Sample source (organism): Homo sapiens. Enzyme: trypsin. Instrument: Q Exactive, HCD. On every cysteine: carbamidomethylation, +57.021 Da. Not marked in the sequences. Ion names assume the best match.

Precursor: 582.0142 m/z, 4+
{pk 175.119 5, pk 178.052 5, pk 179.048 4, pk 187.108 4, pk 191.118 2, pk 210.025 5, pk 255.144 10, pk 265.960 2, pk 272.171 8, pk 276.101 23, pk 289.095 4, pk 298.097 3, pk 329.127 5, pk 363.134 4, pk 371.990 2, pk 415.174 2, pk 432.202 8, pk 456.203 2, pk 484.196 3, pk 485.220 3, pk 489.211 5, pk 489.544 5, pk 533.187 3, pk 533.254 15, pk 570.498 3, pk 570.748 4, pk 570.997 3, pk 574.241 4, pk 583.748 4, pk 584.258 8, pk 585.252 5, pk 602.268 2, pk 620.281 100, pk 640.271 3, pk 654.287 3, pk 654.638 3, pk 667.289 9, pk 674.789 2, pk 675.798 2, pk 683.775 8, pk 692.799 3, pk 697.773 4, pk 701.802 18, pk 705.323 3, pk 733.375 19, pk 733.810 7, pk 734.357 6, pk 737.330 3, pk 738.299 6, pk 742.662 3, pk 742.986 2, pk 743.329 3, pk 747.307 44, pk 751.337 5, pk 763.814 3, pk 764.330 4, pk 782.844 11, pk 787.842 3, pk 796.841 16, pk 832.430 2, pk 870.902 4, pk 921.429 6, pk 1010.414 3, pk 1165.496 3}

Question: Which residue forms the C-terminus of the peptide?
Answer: R, arginine.

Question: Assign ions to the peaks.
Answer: {"175.12": "y1", "272.17": "y2", "432.20": "y3", "533.25": "y4", "620.28": "y5", "832.43": "y7", "870.90": "y14^2", "921.43": "y15^2", "742.66": "y18^3", "187.11": "b2", "484.20": "b4", "1165.50": "b9", "667.29": "b11^2", "747.31": "b12^2", "796.84": "b13^2", "255.14": "y2-NH3", "415.17": "y3-NH3", "602.27": "y5-H2O", "329.13": "b3-H2O", "574.24": "b9-H2O^2", "738.30": "b12-H2O^2", "787.84": "b13-H2O^2", "456.20": "a4", "298.10": "int. CH", "363.13": "int. TTC"}

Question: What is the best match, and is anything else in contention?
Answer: VSCHTTCYRPACVISTCPR
Conf.: 99%

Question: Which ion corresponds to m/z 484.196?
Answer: The ion at m/z 484.196 is b4, corresponding to the first 4 residues (VSCH), charge 1+.

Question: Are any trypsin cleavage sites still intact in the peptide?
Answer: None present.

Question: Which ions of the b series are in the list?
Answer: b2, b4, b9, b11, b12 and b13.

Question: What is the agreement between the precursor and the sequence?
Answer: The m/z calculates to 582.0143, so the error is -0.2 ppm.